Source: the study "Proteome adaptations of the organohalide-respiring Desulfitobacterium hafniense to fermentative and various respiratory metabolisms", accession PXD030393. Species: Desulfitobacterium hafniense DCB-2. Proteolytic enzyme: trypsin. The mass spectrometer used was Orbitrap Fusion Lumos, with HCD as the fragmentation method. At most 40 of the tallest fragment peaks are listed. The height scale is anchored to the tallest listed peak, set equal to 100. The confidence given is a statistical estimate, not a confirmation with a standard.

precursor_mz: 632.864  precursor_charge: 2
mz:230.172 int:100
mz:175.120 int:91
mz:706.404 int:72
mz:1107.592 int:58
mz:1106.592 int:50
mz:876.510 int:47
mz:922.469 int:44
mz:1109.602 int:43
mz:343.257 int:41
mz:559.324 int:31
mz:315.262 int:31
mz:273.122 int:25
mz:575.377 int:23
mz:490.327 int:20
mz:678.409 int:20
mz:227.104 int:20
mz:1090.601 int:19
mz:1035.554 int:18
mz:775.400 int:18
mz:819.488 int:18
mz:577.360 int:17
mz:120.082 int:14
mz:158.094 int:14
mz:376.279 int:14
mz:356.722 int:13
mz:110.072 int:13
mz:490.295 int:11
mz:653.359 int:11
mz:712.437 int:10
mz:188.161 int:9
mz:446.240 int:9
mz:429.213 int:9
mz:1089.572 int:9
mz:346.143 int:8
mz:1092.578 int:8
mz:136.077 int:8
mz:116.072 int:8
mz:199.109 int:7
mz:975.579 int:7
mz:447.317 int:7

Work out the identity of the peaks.
y1 = 175.120, y4 = 446.240, y5 = 559.324, y7 = 775.400, y8 = 922.469, b1 = 343.257, b2 = 490.327, b3 = 577.360, b4 = 706.404, b5 = 819.488, b6 = 876.510, b7 = 975.579, b8 = 1090.601, y1-17 = 158.094, y2-17 = 273.122, y4-17 = 429.213, a1 = 315.262, a4 = 678.409, imm F = 120.082, tag ion = 230.172

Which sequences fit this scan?
#1 [TMT6plex]-LFSEIGVDR (99%)